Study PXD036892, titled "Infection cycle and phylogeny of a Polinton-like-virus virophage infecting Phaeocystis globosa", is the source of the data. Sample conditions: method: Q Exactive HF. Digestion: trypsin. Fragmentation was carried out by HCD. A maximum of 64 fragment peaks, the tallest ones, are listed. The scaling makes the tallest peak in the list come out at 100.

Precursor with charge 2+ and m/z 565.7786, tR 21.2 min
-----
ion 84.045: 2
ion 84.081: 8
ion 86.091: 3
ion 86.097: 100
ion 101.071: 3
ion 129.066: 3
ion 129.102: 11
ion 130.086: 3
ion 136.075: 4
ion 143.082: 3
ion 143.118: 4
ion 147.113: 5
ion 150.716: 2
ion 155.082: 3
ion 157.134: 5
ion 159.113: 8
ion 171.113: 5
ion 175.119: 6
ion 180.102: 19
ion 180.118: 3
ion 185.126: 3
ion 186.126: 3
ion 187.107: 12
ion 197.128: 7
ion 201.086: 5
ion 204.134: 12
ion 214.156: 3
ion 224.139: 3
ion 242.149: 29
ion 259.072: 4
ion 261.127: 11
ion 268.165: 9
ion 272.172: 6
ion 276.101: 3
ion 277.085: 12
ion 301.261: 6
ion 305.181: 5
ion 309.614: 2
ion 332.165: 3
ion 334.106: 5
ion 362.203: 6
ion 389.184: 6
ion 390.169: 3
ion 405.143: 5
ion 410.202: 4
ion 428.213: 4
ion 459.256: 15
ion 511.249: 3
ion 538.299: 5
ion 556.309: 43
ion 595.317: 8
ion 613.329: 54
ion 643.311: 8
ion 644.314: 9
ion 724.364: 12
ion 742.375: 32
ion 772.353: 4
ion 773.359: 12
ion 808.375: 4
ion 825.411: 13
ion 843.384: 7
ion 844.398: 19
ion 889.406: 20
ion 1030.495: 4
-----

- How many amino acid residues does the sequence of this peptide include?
  12 residues.

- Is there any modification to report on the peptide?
  Yes. Reportable: oxidation on M4.

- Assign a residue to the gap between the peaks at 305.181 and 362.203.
  Gap: 57.022 | Match: glycine (G) | Residue mass: 57.021

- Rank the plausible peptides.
  GAIM[Oxidation]EGPPGTGK
P(correct): 0.99
Other possibilities: none

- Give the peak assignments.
  84.045 imm(E-H2O) | 84.081 imm(K-NH3) | 86.097 imm(L/I) | 101.071 a2 | 129.066 b2 | 129.102 y1-H2O | 130.086 y1-NH3 | 147.113 y1 | 155.082 GP internal | 187.107 y2-NH3 | 204.134 y2 | 214.156 a3 | 224.139 b3-H2O | 242.149 b3 | 259.072 M[Oxidation]E-H2O internal | 261.127 IM[Oxidation] internal | 277.085 M[Oxidation]E internal | 305.181 y3 | 332.165 AIM[Oxidation] internal | 334.106 M[Oxidation]EG internal | 362.203 y4 | 389.184 b4 | 390.169 IM[Oxidation]E internal | 410.202 PPGTG internal | 459.256 y5 | 511.249 b6-CH4SO | 538.299 y6-H2O | 556.309 y6 | 595.317 y7-H2O | 613.329 y7 | 724.364 y8-H2O | 742.375 y8 | 825.411 y9-CH4SO | 889.406 y9

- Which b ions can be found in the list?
  b2, b3 and b4.

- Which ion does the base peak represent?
  m/z 86.097 is due to imm(L/I), that is, the immonium ion of leucine or isoleucine.

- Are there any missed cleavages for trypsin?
  No.